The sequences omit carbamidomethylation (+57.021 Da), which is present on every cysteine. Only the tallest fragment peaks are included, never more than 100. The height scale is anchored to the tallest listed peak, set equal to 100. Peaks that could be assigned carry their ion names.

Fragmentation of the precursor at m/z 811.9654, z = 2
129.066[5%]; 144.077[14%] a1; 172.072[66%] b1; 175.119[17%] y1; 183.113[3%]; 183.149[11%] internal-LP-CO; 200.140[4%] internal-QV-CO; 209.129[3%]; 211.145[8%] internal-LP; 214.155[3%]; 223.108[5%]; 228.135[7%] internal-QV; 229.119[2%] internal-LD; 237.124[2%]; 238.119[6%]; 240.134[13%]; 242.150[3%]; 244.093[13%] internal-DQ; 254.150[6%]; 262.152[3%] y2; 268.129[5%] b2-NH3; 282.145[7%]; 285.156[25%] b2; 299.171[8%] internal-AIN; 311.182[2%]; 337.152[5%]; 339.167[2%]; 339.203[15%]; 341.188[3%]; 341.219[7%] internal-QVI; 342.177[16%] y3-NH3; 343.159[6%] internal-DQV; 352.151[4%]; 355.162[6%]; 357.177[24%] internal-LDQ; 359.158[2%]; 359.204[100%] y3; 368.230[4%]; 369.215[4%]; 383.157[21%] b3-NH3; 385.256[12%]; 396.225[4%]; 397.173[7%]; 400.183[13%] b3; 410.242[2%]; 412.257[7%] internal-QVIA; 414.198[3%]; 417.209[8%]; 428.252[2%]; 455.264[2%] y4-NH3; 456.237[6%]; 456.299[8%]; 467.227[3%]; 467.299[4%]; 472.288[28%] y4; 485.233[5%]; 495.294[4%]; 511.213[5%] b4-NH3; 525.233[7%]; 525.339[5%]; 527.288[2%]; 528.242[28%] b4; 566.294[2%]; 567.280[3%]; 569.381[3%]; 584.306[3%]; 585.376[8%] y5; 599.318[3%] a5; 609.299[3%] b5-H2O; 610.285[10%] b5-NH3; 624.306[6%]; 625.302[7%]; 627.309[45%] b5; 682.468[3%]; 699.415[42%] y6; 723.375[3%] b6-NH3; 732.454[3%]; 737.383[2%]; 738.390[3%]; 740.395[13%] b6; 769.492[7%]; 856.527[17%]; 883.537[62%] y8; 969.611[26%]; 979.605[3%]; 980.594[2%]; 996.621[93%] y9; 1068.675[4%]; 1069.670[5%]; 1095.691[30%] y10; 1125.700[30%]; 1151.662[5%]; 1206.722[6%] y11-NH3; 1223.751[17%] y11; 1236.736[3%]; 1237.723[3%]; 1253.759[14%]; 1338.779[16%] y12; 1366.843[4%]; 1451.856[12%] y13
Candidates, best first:
* (+43.01)-QLDQVIAINLLPSR | 0.90
Modifications: carbamylation on the N-terminus
Formula: C71H123N21O22
Calculated monoisotopic mass: 1621.9152 Da
Intensity explained: 70%
Bonds covered: 12 of 13
Residues whose order the peaks leave open: A7-I8

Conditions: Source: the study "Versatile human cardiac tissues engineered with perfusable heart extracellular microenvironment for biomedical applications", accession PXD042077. Organism of origin: Sus scrofa domesticus. Sample details: material: decellularized heart extracellular matrix hydrogel. The protease here was trypsin. The instrument in this experiment was Q Exactive HF; ions were fragmented by HCD.